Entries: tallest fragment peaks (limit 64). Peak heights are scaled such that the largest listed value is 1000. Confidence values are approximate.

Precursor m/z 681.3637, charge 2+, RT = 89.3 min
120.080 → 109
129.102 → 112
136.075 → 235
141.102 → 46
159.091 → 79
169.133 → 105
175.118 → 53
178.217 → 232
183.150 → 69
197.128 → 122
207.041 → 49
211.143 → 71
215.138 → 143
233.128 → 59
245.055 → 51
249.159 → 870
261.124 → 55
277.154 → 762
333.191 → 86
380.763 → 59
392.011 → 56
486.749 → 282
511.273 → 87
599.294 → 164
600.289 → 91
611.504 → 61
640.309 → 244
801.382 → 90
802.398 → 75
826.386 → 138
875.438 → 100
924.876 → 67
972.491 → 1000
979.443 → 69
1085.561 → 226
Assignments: 333.191 y2 +WK | 599.294 y4 +HE | 875.438 y6 +YL | 972.491 y7 +P | 486.749 y7++ | 277.154 b2 +IY | 129.102 y1-H2O | 249.159 a2 | 183.150 LP-CO internal | 211.143 LP internal | 233.128 PY-CO internal | 261.124 PY internal | 640.309 PYLHE internal | 826.386 PYLHEW internal | 136.075 immonium Y | 159.091 immonium W
Interpretation: IYLPYLHEWK, confident
Elemental formula: C69H96N14O15
Precursor error: -3.8 ppm
Matched intensity: 71%
Bond coverage: 5 of 9
Source protein: Tumor susceptibility gene 101 protein (TSG101, Q99816)
Precursor neutral mass: 1360.713 Da
Stretches of unproven order: I1-Y2, Y5-L6, H7-E8, W9-K10

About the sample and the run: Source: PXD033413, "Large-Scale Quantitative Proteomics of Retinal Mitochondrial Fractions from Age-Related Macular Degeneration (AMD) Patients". The sample analysed here came from Homo sapiens. Recorded for this sample: material: retinal pigment epithelium, organelle-enriched fraction; clinical group: early AMD (Minnesota Grading System stage 2). Digested with trypsin. Spectra from Orbitrap Fusion Lumos.